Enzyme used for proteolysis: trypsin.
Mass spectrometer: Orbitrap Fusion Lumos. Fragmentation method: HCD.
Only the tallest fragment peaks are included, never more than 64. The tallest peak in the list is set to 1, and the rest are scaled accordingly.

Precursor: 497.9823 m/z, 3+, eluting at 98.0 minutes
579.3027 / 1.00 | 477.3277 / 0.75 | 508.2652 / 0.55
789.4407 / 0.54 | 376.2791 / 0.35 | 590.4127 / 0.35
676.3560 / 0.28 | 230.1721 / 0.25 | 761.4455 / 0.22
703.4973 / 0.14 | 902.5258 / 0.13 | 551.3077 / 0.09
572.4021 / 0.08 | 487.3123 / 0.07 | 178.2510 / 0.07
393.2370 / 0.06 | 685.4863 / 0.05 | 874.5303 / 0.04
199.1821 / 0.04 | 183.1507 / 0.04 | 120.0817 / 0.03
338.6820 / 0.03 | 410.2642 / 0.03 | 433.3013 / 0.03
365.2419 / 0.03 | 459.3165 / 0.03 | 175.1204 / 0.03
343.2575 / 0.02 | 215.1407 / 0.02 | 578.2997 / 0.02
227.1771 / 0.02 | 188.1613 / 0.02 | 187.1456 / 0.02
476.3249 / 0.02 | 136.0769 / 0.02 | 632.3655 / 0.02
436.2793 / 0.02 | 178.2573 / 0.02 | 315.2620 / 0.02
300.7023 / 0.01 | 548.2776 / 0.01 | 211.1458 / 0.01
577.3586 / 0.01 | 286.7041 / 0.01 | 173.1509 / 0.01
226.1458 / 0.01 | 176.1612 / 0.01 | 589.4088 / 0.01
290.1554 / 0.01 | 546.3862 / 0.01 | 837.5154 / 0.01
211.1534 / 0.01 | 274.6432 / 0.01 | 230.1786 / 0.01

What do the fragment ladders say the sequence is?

Precursor record: m/z 497.9823 | charge 3+ | neutral mass 1490.925 Da.

With water plus a proton (19.018) as the starting point, the y ladder from the C-terminus reads:
y1 376.2791: +357.2613 = K(+229.16)
y2 477.3277: +101.0486 = T
y3 590.4127: +113.0850 = L/I
y4 703.4973: +113.0846 = L/I
From the last y ion to the intact peptide (MH+): 788.44 = a gap, left open

b-ion series, N-terminus onward, starting at 1.007 (a proton):
b1 393.2370: +392.2297 = Y with the terminal +229.16
b2 508.2652: +115.0282 = D
b3 579.3027: +71.0375 = A
b4 676.3560: +97.0533 = P
b5 789.4407: +113.0847 = L/I
b6 902.5258: +113.0851 = L/I
Beyond the last b ion, up to the whole peptide (MH+, less water): 571.40 = a gap, left open

Peptide matched to the spectrum: [TMT6plex]-YDAPILLTK[TMT6plex], computed mass 1490.911 Da. The masses do not tell L from I, so that choice is not read from the ladders.

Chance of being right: 99%
Assigned peaks:
579.3027 b3
477.3277 y2
508.2652 b2
789.4407 b5
376.2791 y1
590.4127 y3
676.3560 b4
230.1721 tag ion
761.4455 a5
703.4973 y4
902.5258 b6
551.3077 a3
572.4021 y3-H2O
393.2370 b1
685.4863 y4-H2O
874.5303 a6
199.1821 int. IL-CO
183.1507 int. PI-CO
365.2419 a1
459.3165 y2-H2O
215.1407 int. LT
227.1771 int. IL
187.1456 int. LT-CO
136.0769 Y immonium
211.1458 int. PI
286.7041 y3-H2O++